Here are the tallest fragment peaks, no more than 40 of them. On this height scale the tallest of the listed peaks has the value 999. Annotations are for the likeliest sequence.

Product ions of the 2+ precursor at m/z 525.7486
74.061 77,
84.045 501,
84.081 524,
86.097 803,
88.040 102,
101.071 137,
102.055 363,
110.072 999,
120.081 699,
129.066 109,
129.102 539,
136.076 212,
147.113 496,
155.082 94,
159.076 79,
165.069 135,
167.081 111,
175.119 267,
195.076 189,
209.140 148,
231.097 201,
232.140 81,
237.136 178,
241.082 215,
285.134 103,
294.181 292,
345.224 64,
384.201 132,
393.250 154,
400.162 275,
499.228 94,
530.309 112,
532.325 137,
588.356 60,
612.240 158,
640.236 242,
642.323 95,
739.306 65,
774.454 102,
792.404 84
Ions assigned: y1 +K (147.113); y2 +F (294.181); y3 +V (393.250); y4 +H (530.309); y6 +DF (792.404); y1-H2O (129.102); b2-H2O (241.082); b5-H2O (640.236); b6-H2O (739.306); a1 (102.055); a2 (231.097); int. HV-CO (209.140); int. HV (237.136); int. FH (285.134); int. FHV (384.201); int. DFH (400.162); int. DFHV (499.228); immonium E-H2O (84.045); immonium K-NH3 (84.081); immonium D (88.040); immonium H (110.072); immonium F (120.081)
Peptide: EEDFHVFK
Est. probability: 99%
Alternatives: nothing close
Modifications: none | Elemental formula: C49H67N11O15 | Calculated monoisotopic mass: 1049.4818 Da | Precursor error: +0.8 ppm | Protein: Complement C2 (C2, A0A8I3NQQ5) | Position in protein: 302-309 | Species: Canis lupus | Neutral mass: 1049.483 Da

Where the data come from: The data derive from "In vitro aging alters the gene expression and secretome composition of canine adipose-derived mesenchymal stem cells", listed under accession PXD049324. The sample was sourced from Canis lupus familiaris. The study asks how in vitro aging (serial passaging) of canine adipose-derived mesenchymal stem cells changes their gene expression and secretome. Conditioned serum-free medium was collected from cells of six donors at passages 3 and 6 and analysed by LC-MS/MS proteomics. Conditions of this sample: strain: adipose-derived mesenchymal stem cells; material: secretome (conditioned culture medium); health: healthy donor; medium: serum-free DMEM low glucose, 48 h; extract: TCA/deoxycholate protein precipitation, trypsin digest. Proteolysis was carried out with trypsin. Measured on Q Exactive Plus.